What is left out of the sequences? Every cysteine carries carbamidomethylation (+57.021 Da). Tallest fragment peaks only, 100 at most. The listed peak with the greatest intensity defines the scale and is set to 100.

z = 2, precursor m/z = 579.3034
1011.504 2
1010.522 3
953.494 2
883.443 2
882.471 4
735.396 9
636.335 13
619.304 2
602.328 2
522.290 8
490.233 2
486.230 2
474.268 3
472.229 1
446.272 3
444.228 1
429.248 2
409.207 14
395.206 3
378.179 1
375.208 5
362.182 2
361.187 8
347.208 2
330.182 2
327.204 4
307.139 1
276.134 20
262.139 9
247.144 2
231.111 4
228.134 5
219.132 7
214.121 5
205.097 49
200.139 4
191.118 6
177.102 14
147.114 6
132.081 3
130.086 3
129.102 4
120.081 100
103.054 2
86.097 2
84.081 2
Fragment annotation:
mz,ion
147.114,y1+ +K
262.139,y2+ +D
409.207,y3+ +F
522.290,y4+ +L
636.335,y5+ +N
735.396,y6+ +V
882.471,y7+ +F
953.494,y8+ +A
1010.522,y9+ +G
205.097,b2+ +FG
276.134,b3+ +A
1011.504,b9+
129.102,y1-H2O+
130.086,y1-NH3+
619.304,y5-NH3+
177.102,a2+
200.139,internal NL-CO
228.134,internal NL
247.144,internal FV
327.204,internal VNL
361.187,internal FVN
474.268,internal FVNL
490.233,internal NLFD
84.081,Imm-K-NH3
86.097,Imm-L/I
120.081,Imm-F
Candidates, best first:
1) FGAFVNLFDK (99%)
Modifications: none
Chemical formula: C57H80N12O14
Calculated mass: 1156.5917 Da
Error: +0.5 ppm
Bonds covered: 9 of 9
Source protein: Polyribonucleotide nucleotidyltransferase (pnp, Q04LT4)
Species: Streptococcus pneumoniae
Stretches of unproven order: none

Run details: The study covers Streptococcus pneumoniae TIGR4 and Streptococcus pneumoniae D39. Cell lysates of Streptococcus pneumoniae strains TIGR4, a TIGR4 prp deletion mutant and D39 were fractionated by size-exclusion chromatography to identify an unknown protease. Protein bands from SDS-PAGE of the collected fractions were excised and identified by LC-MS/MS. Sample details: strain: TIGR4; genotype: wild type; material: cell lysate; extract: size-exclusion fractions 4-5, >10 kDa, SDS-PAGE band. The proteins underwent trypsin digestion. The experiment used Q Exactive HF as its mass spectrometer.